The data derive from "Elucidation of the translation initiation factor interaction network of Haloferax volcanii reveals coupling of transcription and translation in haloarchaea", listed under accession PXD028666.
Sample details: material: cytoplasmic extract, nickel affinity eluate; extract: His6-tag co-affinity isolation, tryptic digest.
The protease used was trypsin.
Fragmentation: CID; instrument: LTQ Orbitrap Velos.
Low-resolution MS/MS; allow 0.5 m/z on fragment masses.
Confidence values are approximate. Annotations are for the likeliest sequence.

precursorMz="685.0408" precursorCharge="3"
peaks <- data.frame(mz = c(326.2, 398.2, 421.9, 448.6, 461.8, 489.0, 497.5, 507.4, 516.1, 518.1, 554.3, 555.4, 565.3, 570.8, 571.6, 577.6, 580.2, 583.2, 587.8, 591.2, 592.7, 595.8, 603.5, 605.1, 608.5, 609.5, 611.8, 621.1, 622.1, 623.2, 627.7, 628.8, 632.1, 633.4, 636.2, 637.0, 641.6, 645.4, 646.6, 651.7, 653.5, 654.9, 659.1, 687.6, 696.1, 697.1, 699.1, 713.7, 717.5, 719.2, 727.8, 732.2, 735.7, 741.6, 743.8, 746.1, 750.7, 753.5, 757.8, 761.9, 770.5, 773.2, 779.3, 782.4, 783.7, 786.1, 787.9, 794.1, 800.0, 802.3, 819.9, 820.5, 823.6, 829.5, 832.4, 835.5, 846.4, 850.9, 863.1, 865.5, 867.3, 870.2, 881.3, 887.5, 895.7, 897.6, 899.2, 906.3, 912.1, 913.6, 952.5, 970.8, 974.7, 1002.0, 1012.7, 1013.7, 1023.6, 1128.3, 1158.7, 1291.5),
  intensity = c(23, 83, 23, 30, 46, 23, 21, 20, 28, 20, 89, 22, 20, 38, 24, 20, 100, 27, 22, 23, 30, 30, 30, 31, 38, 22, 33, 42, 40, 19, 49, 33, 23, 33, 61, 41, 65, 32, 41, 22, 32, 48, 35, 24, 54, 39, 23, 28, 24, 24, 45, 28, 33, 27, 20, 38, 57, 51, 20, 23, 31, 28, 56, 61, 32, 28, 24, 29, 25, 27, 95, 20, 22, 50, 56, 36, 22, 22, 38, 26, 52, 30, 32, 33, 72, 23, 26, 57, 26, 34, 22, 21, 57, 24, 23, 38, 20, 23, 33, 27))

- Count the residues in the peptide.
  19 residues.

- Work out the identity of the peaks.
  {"y4": 398.2, "y5 +V": 497.5, "y6 +G": 554.3, "y8 +VE": 782.4, "y9 +L": 895.7, "y9²⁺": 448.6, "y10 +Q": 1023.6, "y16²⁺": 832.4, "y17²⁺ +M[+15.9949]": 906.3, "b4": 518.1, "b7 +SLK": 846.4, "b9²⁺ +AL": 516.1, "b10 +Q": 1158.7, "b10²⁺": 580.2, "b11²⁺ +L": 636.2, "b13²⁺ +VE": 750.7, "b14²⁺ +G": 779.3, "b13-H2O²⁺": 741.6, "y6 iso1": 555.4}

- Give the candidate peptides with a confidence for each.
  NQM[+15.9949]QSLKALQLVEGVPGPK
Certainty: high, 99%

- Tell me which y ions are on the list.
  y4, y5, y6, y8, y9, y10, y16 and y17.

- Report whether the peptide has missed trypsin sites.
  Yes, 1: after K7.